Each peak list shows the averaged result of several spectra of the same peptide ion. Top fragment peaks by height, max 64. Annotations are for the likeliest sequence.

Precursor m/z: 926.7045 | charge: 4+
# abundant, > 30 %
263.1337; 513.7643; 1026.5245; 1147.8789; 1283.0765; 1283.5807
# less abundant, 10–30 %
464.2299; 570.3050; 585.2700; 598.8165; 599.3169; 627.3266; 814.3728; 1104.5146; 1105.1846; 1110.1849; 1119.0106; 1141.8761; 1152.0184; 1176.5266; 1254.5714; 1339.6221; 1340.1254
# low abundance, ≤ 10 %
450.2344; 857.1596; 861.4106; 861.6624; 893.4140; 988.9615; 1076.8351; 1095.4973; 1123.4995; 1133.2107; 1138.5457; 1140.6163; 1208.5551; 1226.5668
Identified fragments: [(263.1337, "y2 +PF"), (1119.0106, "y20^2"), (1176.5266, "y21^2 +D"), (1254.5714, "y23^2 +GV"), (1283.0765, "y24^2 +G"), (1339.6221, "y25^2 +L"), (585.2700, "b5"), (814.3728, "b8 +SAA"), (464.2299, "b9^2 +L"), (1026.5245, "b10 +V"), (513.7643, "b10^2"), (570.3050, "b11^2 +L"), (598.8165, "b12^2 +G"), (627.3266, "b13^2 +G"), (893.4140, "b18^2"), (1110.1849, "b32^3"), (1147.8789, "b33^3 +L"), (599.3169, "b12^2+i"), (1283.5807, "y24^2+i"), (1340.1254, "y25^2+i")]
Plausible peptides:
1. YQGHVSAALVLGGVDC(cam)TGPHLHTVYPHGSTDTLPF	90%
Modified residues: carbamidomethylation on C16
Chemical formula: C166H247N45O50S
Theoretical neutral mass: 3702.7889 Da
Share of listed intensity explained: 79%

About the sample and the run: Species of origin: Zea mays. Frag. method: CID.